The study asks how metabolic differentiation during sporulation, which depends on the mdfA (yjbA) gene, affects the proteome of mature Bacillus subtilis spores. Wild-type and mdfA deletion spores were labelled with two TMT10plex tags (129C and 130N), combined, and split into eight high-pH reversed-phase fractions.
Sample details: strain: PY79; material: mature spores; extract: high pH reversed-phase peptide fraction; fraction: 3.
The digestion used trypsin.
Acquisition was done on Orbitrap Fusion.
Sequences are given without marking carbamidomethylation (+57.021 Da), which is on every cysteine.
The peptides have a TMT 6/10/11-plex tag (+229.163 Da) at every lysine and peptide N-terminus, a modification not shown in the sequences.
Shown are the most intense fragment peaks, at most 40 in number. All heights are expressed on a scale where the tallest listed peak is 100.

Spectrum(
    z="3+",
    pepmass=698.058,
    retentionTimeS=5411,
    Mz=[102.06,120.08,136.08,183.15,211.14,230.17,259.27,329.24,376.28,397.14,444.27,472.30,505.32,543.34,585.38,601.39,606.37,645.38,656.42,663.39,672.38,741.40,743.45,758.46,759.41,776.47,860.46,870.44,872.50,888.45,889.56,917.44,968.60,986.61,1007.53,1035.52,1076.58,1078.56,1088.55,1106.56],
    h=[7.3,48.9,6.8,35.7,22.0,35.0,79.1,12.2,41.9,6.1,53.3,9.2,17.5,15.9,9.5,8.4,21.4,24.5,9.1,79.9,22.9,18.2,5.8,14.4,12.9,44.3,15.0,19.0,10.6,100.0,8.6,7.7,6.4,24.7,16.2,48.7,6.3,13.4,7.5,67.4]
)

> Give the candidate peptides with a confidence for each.
VDVESEFAPIIGTEK, 0.99

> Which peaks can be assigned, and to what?
mz,ion
102.06,immonium E
120.08,immonium F
183.15,internal PI-CO
211.14,internal PI
230.17,tag ion
329.24,b1
376.28,y1
444.27,b2
505.32,y2
543.34,b3
606.37,y3
645.38,y4-H2O
663.39,y4
672.38,b4
741.40,b5-H2O
758.46,y5-H2O
759.41,b5
776.47,y5
860.46,a6
870.44,b6-H2O
888.45,b6
889.56,y6
968.60,y7-H2O
986.61,y7
1007.53,a7
1035.52,b7
1078.56,a8
1088.55,b8-H2O
1106.56,b8

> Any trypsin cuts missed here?
Zero missed sites.

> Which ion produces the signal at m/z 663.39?
What appears at m/z 663.39 is y4, namely the last 4 residues (GTEK), charge 1+.

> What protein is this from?
Stage IV sporulation protein A (spoIVA, P35149), residues 405 to 419.